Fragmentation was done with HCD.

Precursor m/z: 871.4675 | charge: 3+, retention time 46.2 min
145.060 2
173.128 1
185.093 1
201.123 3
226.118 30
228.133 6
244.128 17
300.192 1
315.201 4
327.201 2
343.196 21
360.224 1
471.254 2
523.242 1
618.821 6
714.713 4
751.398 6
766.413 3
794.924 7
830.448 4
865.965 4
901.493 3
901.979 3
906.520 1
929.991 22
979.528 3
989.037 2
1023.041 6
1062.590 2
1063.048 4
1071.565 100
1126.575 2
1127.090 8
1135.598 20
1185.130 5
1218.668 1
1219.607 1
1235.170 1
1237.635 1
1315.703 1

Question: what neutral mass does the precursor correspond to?
In daltons, 2611.381, from (m/z − 1.00728) × 3.

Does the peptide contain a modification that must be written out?
Yes, namely carbamylation on the N-terminus and carbamidomethylation on C18.

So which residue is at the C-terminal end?
Phenylalanine, written F.

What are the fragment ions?
* 145.060 = b1
* 185.093 = int. PS
* 226.118 = b2-H2O
* 228.133 = int. VQ
* 244.128 = b2
* 315.201 = a3
* 327.201 = int. VVQ
* 343.196 = b3
* 471.254 = b4
* 618.821 = y10²⁺
* 766.413 = y13²⁺
* 794.924 = y14²⁺
* 830.448 = y15²⁺
* 865.965 = y16²⁺
* 929.991 = y18²⁺
* 979.528 = y19²⁺
* 1023.041 = y20²⁺
* 1063.048 = y21-NH3²⁺
* 1071.565 = y21²⁺
* 1127.090 = y22-NH3²⁺
* 1135.598 = y22²⁺
* 1185.130 = y23²⁺
* 1219.607 = y10-NH3

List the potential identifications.
[Carbamyl]-TVVQPSVGAAAGPVVPPC[Carbamidomethyl]PGRIRHF
Confidence in the match: firm, 99%
Other possibilities: nothing close